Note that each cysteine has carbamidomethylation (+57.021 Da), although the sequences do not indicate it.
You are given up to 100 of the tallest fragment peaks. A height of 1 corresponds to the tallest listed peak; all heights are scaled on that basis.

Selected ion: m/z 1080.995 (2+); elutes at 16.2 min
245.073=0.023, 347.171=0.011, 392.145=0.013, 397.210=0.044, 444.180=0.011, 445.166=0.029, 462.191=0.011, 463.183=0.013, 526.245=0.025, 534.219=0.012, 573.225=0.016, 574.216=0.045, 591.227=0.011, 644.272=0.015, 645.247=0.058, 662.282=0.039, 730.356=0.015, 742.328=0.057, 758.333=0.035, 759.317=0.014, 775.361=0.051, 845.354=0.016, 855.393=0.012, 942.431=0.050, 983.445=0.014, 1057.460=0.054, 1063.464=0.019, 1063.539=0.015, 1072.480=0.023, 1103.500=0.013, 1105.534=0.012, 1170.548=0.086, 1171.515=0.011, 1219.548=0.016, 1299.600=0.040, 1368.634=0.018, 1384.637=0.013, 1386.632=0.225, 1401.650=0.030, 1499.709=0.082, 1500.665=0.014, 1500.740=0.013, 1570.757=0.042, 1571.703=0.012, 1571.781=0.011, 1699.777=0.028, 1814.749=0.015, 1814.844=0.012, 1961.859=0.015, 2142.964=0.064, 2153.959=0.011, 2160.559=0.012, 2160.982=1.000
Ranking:
  QAFDEAISELDSLSEESYK [almost certain]
Formula: C93H141N21O38
Bond coverage: 14 of 18
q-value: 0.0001
Residues whose order the peaks leave open: Q1-A2, S14-E15, S17-K19
What each peak is: 397.210 -> y3 +SYK; 526.245 -> y4 +E; 742.328 -> y6 +SE; 855.393 -> y7 +L; 942.431 -> y8 +S; 1057.460 -> y9 +D; 1170.548 -> y10 +L; 1299.600 -> y11 +E; 1386.632 -> y12 +S; 1499.709 -> y13 +I; 1570.757 -> y14 +A; 1699.777 -> y15 +E; 1814.844 -> y16 +D; 1961.859 -> y17 +F; 347.171 -> b3 +QAF; 462.191 -> b4 +D; 662.282 -> b6 +EA; 775.361 -> b7 +I; 1219.548 -> b11; 1368.634 -> y12-18; 444.180 -> b4-18; 445.166 -> b4-17; 573.225 -> b5-18; 574.216 -> b5-17; 644.272 -> b6-18; 645.247 -> b6-17; 758.333 -> b7-17; 845.354 -> b8-17; 1401.650 -> b13-18; 1072.480 -> precursor-17^2; 2160.982 -> precursor; 392.145 -> FDE internal; 463.183 -> AFDE internal

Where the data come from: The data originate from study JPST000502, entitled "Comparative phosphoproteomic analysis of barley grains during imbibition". Experimental condition: organism: Hordeum vulgare; strain: Golden Promise; material: embryo; extract: phosphopeptide enrichment (HAMMOC, titania). The sample was digested using trypsin. Instrument: TripleTOF 5600.